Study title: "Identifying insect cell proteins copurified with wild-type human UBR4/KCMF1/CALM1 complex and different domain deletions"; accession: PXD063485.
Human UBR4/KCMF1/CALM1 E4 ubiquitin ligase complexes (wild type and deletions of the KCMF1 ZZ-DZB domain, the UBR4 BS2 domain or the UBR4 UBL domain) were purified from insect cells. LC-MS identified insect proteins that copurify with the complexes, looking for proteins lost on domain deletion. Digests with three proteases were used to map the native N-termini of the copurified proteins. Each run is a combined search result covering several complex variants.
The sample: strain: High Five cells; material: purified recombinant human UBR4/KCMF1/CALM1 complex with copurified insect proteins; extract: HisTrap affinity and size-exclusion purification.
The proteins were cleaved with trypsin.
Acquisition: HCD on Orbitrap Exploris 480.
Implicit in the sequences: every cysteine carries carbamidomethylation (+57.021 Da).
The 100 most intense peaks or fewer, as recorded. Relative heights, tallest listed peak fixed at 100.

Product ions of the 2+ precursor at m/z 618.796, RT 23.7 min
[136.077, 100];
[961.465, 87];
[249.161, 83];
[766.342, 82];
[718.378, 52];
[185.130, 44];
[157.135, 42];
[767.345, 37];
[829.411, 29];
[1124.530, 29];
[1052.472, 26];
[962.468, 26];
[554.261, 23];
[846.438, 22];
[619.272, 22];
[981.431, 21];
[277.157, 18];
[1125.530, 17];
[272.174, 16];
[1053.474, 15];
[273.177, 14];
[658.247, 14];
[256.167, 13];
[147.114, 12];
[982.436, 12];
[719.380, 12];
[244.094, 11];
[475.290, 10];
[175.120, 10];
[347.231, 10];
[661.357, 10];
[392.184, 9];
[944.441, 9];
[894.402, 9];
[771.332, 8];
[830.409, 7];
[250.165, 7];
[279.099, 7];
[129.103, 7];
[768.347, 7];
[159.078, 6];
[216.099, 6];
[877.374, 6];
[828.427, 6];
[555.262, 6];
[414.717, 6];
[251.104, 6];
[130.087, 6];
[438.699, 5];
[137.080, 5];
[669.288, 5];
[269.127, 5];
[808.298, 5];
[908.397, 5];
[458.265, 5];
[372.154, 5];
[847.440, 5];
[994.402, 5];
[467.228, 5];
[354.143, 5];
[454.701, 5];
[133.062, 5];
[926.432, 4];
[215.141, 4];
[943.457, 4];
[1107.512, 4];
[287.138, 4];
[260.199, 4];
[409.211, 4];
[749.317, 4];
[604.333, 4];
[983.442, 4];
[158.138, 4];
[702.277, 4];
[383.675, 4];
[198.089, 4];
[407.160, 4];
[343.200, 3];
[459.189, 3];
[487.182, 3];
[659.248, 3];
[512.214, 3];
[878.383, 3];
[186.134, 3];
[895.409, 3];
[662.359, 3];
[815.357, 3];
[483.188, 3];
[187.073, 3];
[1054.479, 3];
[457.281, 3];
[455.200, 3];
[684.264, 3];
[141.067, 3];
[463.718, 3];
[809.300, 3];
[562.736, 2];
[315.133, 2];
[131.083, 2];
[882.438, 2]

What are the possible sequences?
ALASQPDSYER, 99%

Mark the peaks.
| m/z | ion |
|---|---|
| 175.120 | y1 |
| 467.228 | y3 |
| 554.261 | y4 |
| 669.288 | y5 |
| 766.342 | y6 |
| 383.675 | y6++ |
| 894.402 | y7 |
| 981.431 | y8 |
| 1052.472 | y9 |
| 185.130 | b2 |
| 256.167 | b3 |
| 343.200 | b4 |
| 287.138 | y2-NH3 |
| 749.317 | y6-NH3 |
| 877.374 | y7-NH3 |
| 438.699 | y7-H2O++ |
| 157.135 | a2 |
| 136.077 | imm. Y |
| 137.080 | imm. Y M+1 |
| 158.138 | a2 M+1 |
| 186.134 | b2 M+1 |
| 555.262 | y4 M+1 |
| 767.345 | y6 M+1 |
| 768.347 | y6 M+2 |
| 878.383 | y7-NH3 M+1 |
| 895.409 | y7 M+1 |
| 982.436 | y8 M+1 |
| 983.442 | y8 M+2 |
| 1053.474 | y9 M+1 |
| 1054.479 | y9 M+2 |

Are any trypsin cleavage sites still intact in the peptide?
Zero.